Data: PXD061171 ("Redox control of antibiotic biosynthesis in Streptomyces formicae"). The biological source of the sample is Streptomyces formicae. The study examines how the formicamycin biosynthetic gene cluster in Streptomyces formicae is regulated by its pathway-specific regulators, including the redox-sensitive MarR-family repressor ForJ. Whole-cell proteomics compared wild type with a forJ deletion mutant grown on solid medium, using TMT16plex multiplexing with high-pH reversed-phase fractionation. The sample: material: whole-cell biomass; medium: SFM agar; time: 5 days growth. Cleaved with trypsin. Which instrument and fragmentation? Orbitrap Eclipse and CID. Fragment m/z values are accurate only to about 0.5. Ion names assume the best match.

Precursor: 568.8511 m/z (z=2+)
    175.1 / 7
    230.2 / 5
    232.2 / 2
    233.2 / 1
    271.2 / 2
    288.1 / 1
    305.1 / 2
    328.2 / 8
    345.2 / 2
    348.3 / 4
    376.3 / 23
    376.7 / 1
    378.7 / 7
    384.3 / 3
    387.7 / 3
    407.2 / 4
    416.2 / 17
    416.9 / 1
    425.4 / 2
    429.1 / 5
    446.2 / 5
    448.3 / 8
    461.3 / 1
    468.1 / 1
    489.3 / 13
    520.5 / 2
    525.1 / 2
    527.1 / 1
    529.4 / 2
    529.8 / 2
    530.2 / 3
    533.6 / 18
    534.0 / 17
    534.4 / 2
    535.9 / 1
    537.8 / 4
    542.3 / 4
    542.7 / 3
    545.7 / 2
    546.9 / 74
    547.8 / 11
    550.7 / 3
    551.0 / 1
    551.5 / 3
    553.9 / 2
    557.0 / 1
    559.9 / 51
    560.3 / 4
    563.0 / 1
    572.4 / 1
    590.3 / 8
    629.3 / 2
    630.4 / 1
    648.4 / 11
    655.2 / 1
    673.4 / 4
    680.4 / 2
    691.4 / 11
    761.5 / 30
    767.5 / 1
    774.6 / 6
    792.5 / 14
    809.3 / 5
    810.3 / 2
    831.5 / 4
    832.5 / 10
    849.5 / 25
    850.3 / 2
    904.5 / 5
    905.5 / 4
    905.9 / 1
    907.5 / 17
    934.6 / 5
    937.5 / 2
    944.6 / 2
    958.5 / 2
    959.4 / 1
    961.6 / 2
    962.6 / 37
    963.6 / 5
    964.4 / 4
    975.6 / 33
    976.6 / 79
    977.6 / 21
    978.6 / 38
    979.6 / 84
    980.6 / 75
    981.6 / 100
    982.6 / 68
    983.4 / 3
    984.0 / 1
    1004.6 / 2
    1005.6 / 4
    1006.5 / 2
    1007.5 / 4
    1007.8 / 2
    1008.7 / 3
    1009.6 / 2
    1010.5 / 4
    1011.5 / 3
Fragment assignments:
- 175.1: y(1) +R
- 345.2: y(3) +GL
- 446.2: y(4) +T
- 648.4: y(6) +TT
- 761.5: y(7) +L
- 376.3: b(1) +(+304.21)-A
- 489.3: b(2) +L
- 590.3: b(3) +T
- 691.4: b(4) +T
- 792.5: b(5) +T
- 849.5: b(6) +G
- 962.6: b(7) +L
- 271.2: y(2)-NH3
- 328.2: y(3)-NH3
- 530.2: y(5)-NH3
- 673.4: b(4)-H2O
- 774.6: b(5)-H2O
- 831.5: b(6)-H2O
- 832.5: b(6)-NH3
- 348.3: a(1)
- 934.6: a(7)
- 559.9: precursor-H2O++
- 963.6: b(7) isotope
Candidates:
#1 (+304.21)-ALTTTGLR [0.99]
PTMs: a TMTpro tag on the N-terminus; Elemental formula: C43[13C]7H90N12[15N]2O15; Precursor mass error: -0.8 ppm; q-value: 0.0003; Order not fixed by the main ion series: none